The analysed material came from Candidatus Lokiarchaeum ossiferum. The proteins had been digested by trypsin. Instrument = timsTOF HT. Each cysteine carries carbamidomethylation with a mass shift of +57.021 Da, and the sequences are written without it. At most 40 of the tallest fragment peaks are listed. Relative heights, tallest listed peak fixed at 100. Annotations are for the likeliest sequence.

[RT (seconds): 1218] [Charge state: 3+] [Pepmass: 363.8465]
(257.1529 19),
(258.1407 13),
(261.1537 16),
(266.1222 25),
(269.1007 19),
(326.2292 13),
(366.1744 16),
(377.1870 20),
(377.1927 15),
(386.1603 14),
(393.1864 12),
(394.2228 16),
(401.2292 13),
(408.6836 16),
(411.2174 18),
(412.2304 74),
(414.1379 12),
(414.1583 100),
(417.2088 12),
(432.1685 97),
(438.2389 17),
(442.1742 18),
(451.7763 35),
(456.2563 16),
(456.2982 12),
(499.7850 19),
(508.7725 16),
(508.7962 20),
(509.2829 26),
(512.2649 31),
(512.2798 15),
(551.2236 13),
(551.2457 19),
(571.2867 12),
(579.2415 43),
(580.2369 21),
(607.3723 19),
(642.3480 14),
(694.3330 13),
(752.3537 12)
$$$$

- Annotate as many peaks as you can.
  y3 (412.23) | y6++ (411.22) | b3 (432.17) | b4 (579.24) | y2-NH3 (258.14) | y3-H2O (394.22) | b3-H2O (414.16) | a4 (551.25) | int. FVHQ (512.26)

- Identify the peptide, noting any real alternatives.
  HMYFVHQK
Posterior probability: 95%